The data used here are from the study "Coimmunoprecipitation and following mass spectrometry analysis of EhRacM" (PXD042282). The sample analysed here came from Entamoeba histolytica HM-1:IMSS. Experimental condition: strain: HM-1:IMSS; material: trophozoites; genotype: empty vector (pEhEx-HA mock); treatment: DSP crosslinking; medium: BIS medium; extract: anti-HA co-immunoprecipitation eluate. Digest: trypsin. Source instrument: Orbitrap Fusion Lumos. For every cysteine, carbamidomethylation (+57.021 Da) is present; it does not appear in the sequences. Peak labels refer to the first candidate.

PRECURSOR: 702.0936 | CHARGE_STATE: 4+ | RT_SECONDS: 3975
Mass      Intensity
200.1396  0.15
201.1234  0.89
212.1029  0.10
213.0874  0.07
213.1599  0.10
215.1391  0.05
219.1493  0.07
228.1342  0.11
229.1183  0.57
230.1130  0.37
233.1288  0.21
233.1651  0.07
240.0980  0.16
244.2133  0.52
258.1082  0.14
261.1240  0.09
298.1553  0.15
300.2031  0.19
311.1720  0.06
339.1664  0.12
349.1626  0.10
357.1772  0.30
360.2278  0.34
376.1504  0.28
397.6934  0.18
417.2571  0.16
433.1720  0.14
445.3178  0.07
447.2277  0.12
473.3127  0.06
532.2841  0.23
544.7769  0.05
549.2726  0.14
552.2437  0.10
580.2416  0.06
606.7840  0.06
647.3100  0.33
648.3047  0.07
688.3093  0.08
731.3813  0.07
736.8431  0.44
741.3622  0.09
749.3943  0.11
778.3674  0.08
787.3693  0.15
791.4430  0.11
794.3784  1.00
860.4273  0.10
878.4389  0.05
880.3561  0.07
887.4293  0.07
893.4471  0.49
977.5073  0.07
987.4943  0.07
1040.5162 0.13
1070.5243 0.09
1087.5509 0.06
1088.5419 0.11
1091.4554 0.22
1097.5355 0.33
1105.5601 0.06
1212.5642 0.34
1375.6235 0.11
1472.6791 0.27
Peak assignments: y6 at 794.38; a2 at 201.12; b2 at 229.12; y7 at 893.45; y12²⁺ at 736.84; int. EQ-CO at 230.11; y10 at 1212.56; y5 at 647.31; y9 at 1097.54; b3 at 357.18; int. PYD at 376.15; y12 at 1472.68; y4 at 532.28; int. PY-CO at 233.13; y6²⁺ at 397.69; y3 at 417.26; int. EQ-H2O at 240.10; int. QV-CO at 200.14; y13²⁺ at 787.37; int. PYDG at 433.17; y9²⁺ at 549.27; int. EQ at 258.11; y8 at 1040.52; b3-H2O at 339.17; y7²⁺ at 447.23; int. QV at 228.13; y11 at 1375.62; int. PN at 212.10; int. PNH at 349.16; int. PY at 261.12; b7-H2O at 778.37; y15²⁺ at 887.43; int. PYDGF at 580.24; y10²⁺ at 606.78; int. LT at 215.14
Putative peptide: VEQVEPNHVSLTPYDGFVFDDNKR
Chance of being right: 99%
PTMs: none; Error: +1.7 ppm; Measured neutral mass: 2804.345 Da; Residues whose order the peaks leave open: V1-E2, V4-V9, S10-L11, N22-R24